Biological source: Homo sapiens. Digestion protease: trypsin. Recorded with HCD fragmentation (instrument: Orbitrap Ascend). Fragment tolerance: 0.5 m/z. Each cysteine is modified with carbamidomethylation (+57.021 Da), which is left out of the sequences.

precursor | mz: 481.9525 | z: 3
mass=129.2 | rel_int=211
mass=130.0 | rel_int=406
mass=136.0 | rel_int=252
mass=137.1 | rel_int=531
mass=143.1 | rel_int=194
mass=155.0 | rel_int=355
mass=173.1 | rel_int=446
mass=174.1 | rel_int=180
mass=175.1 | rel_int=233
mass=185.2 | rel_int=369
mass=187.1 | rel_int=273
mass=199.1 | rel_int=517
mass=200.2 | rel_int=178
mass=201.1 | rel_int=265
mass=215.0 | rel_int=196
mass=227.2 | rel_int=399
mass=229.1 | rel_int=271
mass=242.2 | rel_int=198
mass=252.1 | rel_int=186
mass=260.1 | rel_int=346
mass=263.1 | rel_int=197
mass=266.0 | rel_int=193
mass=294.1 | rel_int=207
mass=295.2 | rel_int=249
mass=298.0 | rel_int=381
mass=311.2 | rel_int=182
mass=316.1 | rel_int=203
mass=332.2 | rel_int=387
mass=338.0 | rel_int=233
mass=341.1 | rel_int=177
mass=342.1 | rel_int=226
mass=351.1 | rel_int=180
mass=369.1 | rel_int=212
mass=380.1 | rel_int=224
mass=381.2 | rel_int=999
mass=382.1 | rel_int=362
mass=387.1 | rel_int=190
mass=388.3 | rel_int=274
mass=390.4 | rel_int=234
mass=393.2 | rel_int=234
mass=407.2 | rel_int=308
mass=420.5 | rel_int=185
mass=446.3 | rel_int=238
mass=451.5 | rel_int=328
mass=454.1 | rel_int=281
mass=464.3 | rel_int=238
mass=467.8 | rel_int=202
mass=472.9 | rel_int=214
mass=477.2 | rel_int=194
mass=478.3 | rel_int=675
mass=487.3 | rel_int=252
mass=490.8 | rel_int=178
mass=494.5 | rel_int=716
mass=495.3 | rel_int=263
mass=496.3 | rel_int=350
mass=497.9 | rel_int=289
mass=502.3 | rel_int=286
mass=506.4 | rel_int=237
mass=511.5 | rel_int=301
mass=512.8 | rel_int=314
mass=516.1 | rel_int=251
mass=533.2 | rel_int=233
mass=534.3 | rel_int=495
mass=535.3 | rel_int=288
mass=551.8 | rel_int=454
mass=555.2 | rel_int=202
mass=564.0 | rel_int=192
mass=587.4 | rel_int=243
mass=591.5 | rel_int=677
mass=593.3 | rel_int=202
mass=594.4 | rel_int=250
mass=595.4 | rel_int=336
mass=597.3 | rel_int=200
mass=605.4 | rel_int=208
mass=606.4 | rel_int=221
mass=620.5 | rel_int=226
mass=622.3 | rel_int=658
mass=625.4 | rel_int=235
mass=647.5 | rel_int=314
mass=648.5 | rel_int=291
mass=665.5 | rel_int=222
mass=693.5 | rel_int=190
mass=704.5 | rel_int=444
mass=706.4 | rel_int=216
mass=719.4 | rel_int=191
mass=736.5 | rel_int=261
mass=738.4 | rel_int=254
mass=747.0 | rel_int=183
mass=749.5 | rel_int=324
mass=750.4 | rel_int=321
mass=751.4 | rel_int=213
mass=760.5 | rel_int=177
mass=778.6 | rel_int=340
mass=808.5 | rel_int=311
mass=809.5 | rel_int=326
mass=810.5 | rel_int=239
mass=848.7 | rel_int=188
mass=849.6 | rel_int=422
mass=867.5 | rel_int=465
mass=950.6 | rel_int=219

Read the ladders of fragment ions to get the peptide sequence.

A precursor at m/z 481.9525 with charge 3+ means a neutral mass of 1442.836 Da.

y fragments, read from the C-terminus, starting with one water and one proton (19.018):
y? 155.0: +136.0 = a gap (residues unknown)
y? 381.2: +226.2 = maybe E + P, or L/I + L/I; order not shown
y? 494.5: +113.3 = L/I
y? 625.4: +130.9 = M
y? 738.4: +113.0 = L/I
y? 867.5: +129.1 = E
Gap from the last y ion to MH+: 576.3 = a gap (residues unknown)

b series from the N-terminal end, starting value H+ (1.007):
b2 227.2: +226.2 = maybe E + P, or L/I + L/I; order not shown
b4 478.3: +251.1 = maybe H + N; order not shown
b6 706.4: +228.1 = maybe D + L/I, or E + V, or M + P, or N + N; order not shown
b8 950.6: +244.2 = maybe D + E, or F + P, or L/I + M, or M(+15.99) + P; order not shown

From b 478.3, y 867.5 and the neutral mass: 99.1 = V

Together the steps give {226.2}{251.1}VELML{226.2}{136.0}, with each open stretch written as its mass. L = Leu or Ile.

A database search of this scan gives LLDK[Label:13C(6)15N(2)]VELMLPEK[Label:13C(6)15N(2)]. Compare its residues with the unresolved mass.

226.2 = LL (calculated 226.168)
251.1 = DK[Label:13C(6)15N(2)] (calculated 251.136)
226.2 = PE (calculated 226.095)
136.0 = K[Label:13C(6)15N(2)] (calculated 136.109)
Whole peptide: calculated 1442.839 Da, measured 1442.836.

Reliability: 0.99
Ions assigned: [(381.2, "y3"), (494.5, "y4"), (478.3, "b4"), (137.1, "y1-H2O"), (199.1, "a2"), (867.5, "y7"), (551.8, "y9(2+)"), (227.2, "b2"), (382.1, "y3 M+1"), (155.0, "y1"), (495.3, "y4 M+1"), (738.4, "y6"), (625.4, "y5"), (950.6, "b8"), (706.4, "b6")]